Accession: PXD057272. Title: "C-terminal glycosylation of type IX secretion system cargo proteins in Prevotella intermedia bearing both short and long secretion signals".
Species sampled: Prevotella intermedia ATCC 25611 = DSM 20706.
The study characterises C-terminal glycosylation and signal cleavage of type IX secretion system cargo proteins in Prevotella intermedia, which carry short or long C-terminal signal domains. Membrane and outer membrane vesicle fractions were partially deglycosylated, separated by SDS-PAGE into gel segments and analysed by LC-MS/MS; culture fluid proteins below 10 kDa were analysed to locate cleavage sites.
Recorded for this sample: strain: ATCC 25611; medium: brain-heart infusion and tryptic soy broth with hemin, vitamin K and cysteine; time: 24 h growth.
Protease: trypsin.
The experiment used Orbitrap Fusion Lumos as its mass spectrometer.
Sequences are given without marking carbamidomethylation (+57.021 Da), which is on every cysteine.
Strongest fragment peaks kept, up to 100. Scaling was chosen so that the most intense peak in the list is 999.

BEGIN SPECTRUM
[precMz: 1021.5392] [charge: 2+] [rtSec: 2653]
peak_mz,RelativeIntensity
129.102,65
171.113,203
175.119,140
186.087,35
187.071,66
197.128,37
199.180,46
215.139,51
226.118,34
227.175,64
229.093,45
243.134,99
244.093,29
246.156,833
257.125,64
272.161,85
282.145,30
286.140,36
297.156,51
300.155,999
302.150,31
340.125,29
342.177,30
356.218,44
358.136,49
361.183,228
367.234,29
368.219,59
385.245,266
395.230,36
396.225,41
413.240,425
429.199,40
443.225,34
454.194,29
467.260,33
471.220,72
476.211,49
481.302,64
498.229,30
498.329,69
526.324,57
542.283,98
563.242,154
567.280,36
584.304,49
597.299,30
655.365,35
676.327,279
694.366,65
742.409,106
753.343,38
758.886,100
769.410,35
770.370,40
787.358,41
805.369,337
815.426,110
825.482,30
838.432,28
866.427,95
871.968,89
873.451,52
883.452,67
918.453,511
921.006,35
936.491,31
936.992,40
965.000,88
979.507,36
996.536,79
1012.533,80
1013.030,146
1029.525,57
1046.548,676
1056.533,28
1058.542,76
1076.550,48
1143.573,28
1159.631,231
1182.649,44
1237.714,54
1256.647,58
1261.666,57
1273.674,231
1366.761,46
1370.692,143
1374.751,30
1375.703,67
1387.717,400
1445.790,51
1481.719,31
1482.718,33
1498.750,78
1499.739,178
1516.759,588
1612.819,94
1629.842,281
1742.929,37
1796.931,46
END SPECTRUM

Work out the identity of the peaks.
y1 +R at 175.119, y2 +A at 246.156, y3 +D at 361.183, y4 +D at 476.211, y5 +S at 563.242, y6 +L at 676.327, y7 +E at 805.369, y8 +L at 918.453, y9 +K at 1046.548, y10 +I at 1159.631, y11 +N at 1273.674, y12 +N at 1387.717, y12++ at 694.366, y13 +E at 1516.759, y13++ at 758.886, y14 +I at 1629.842, y14++ at 815.426, y15 +I at 1742.929, y15++ at 871.968, y16++ +E at 936.491, y17++ +G at 965.000, b2 +IG at 171.113, b3 +E at 300.155, b4 +I at 413.240, b5 +I at 526.324, b6 +E at 655.365, b7 +N at 769.410, b8 +N at 883.452, b9 +I at 996.536, b11 +KL at 1237.714, b12 +E at 1366.761, b16 at 1796.931, y7-H2O at 787.358, y9-NH3 at 1029.525, y11-NH3 at 1256.647, y12-NH3 at 1370.692, y13-H2O at 1498.750, y13-NH3 at 1499.739, y14-NH3 at 1612.819, b3-H2O at 282.145, b4-H2O at 395.230, b8-NH3 at 866.427, b9-NH3 at 979.507, a3 at 272.161, a4 at 385.245, a5 at 498.329, precursor-H2O++ at 1012.533, precursor-NH3++ at 1013.030, int(GE) at 187.071, int(II-CO) at 199.180, int(EI-CO) at 215.139, int(II) at 227.175, int(NN) at 229.093, int(EI) at 243.134, int(EN) at 244.093, int(ENN-H2O) at 340.125, int(NNI) at 342.177, int(EII) at 356.218, int(ENN) at 358.136, int(IENN) at 471.220, y16++ 13C at 936.992

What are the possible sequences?
IGEIIENNIKLELSDDAR (confident)
Likely interfering peptide: GLDVETTGSPIVMPAGEQIK/2 at m/z 1021.53, with b3 at 286.140, y7 at 742.409, y8 at 873.451, y11 at 1182.649